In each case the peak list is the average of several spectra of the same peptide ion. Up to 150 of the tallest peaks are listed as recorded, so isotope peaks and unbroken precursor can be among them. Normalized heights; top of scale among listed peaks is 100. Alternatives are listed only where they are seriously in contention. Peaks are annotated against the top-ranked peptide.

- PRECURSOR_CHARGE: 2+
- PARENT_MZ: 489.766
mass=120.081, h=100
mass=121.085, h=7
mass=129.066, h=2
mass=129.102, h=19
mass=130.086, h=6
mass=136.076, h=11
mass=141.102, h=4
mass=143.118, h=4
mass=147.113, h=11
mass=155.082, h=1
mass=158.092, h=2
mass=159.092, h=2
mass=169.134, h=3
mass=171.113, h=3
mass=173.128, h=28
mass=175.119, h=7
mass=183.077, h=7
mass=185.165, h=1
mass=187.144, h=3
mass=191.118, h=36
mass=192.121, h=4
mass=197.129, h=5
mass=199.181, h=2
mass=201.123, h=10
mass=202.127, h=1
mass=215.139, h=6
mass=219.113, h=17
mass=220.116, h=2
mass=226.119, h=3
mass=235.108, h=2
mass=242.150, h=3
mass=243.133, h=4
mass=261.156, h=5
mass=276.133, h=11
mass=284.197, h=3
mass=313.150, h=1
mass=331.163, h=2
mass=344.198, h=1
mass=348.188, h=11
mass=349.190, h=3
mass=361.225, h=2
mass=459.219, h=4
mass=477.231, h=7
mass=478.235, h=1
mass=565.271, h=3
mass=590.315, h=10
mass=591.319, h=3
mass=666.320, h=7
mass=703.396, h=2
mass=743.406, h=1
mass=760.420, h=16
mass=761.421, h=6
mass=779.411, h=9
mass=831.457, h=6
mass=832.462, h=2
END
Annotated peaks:
  147.113 y1 +K
  261.156 y2 +N
  348.188 y3 +S
  477.231 y4 +E
  590.315 y5 +L
  703.396 y6 +L
  760.420 y7 +G
  831.457 y8 +A
  219.113 b2 +FA
  276.133 b3 +G
  129.102 y1-H2O
  130.086 y1-NH3
  331.163 y3-NH3
  459.219 y4-H2O
  191.118 a2
  129.066 internal AG
  143.118 internal GL-CO
  171.113 internal GL
  215.139 internal LE-CO
  242.150 internal AGL
  243.133 internal LE
  284.197 internal GLL
  120.081 immonium F
  121.085 immonium F isotope
  192.121 a2 isotope
  220.116 b2 isotope
  349.190 y3 isotope
  478.235 y4 isotope
  591.319 y5 isotope
  761.421 y7 isotope
  832.462 y8 isotope
Putative peptide: FAGLLESNK
Certainty: 0.99
Alternative assignments: n/a
Modified residues: none; Calculated monoisotopic mass: 977.5182 Da

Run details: Sample species: Escherichia coli. Fragmented by HCD.